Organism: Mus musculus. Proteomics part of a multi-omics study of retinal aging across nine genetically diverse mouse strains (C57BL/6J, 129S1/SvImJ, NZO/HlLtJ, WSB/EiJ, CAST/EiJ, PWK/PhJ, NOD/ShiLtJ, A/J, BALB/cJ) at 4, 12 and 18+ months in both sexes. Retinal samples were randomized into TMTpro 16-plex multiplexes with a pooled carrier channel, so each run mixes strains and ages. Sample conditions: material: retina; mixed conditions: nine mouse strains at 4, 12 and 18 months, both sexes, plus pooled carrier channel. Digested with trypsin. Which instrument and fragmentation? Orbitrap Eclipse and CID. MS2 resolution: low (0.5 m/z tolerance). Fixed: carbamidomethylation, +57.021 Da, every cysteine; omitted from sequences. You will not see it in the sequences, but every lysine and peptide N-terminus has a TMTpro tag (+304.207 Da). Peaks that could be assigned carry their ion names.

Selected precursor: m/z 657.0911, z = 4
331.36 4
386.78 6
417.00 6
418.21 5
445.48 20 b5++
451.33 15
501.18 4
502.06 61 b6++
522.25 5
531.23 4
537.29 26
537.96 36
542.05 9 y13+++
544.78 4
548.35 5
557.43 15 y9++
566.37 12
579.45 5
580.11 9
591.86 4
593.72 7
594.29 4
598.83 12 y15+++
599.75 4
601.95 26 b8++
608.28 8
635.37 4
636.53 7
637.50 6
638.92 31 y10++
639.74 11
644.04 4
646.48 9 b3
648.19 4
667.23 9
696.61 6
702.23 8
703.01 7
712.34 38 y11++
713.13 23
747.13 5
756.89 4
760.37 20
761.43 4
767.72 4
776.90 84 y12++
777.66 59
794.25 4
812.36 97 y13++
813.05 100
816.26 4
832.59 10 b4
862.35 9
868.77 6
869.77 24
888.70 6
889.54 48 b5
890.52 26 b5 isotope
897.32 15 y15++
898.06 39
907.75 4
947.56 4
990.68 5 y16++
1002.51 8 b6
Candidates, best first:
1. LIDWGLAEFYHPAQEYNVR (confidence 0.99)
Modifications: only the fixed ones | Theoretical neutral mass: 2624.3348 Da | Precursor error: +0.2 ppm | Matched intensity: 48% | Backbone bonds with an ion: 8 of 18 | Species: Mus musculus | Precursor neutral mass: 2624.335 Da | Order not shown by the fragments: L1-D3, H11-R19